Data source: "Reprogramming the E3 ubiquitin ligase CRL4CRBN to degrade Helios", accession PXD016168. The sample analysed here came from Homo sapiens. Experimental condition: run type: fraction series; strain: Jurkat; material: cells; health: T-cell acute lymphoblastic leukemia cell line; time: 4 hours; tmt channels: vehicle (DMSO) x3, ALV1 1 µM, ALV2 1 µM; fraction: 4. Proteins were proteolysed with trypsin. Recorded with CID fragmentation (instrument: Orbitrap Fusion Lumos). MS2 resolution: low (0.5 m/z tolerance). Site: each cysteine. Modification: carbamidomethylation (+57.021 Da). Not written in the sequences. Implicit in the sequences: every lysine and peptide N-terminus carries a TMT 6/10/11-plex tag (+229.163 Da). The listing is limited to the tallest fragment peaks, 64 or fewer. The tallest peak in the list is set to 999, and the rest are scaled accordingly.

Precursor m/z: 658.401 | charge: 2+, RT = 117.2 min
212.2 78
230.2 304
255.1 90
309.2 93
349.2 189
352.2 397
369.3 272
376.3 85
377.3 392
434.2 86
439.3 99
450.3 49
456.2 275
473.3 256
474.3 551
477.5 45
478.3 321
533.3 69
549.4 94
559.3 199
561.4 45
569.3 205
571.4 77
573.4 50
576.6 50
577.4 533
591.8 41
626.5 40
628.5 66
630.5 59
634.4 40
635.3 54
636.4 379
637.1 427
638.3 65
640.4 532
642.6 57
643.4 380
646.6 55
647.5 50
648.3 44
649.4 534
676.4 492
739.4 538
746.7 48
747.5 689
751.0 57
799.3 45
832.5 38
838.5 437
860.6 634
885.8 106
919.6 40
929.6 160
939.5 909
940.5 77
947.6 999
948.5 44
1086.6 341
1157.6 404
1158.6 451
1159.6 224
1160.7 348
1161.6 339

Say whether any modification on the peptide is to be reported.
Nope.

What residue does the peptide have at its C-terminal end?
The residue is arginine (R).

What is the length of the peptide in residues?
Residue count: 10.

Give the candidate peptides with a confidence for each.
FTVVAISPPR (0.99)

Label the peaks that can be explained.
947.6 b7 | 939.5 y9 | 747.5 b5 | 860.6 b6 | 739.4 y7 | 649.4 parent-H2O(2+) | 577.4 b3 | 640.4 y6 | 676.4 b4 | 838.5 y8 | 377.3 b1 | 478.3 b2 | 456.2 y4 | 369.3 y3 | 569.3 y5 | 559.3 b3-H2O | 349.2 a1 | 929.6 b7-H2O | 439.3 y4-NH3 | 549.4 a3 | 255.1 y2-NH3 | 940.5 y9 M+1 | 450.3 a2 | 948.5 b7 M+1 | 919.6 a7 | 832.5 a6